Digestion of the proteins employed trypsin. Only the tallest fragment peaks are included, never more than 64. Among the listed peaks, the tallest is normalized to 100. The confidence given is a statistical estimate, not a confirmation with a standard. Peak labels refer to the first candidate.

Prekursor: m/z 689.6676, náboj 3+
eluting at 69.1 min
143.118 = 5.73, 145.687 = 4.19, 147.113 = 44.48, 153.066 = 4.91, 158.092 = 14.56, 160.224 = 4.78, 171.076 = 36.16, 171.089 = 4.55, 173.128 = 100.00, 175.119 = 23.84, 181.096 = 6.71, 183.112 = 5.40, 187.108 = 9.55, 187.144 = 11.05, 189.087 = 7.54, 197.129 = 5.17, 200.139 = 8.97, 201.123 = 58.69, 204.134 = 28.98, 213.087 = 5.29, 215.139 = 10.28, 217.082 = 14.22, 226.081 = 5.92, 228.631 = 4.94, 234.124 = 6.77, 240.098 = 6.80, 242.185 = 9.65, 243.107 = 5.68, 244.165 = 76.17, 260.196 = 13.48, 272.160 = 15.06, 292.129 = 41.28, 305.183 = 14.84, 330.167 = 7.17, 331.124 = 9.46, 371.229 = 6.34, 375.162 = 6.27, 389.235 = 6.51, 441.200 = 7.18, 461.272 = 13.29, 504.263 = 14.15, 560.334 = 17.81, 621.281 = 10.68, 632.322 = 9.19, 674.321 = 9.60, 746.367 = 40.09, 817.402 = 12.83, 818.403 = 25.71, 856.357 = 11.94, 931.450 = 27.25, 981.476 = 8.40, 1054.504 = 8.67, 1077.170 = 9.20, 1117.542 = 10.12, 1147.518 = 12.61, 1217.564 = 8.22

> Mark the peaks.
147.113: y(1)+ | 260.196: y(2)+ | 389.235: y(3)+ | 504.263: y(4)+ | 632.322: y(5)+ | 746.367: y(6)+ | 817.402: y(7)+ | 931.450: y(8)+ | 1147.518: y(10)+ | 201.123: b(2)+ | 242.185: y(2)-H2O+ | 371.229: y(3)-H2O+ | 981.476: y(17)-H2O++ | 183.112: b(2)-H2O+ | 173.128: a(2)+ | 330.167: internal TLD | 331.124: internal SEN

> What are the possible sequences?
SLYQTLDVSENANQDEIK
Posterior probability: 0.99

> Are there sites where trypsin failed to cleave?
Zero.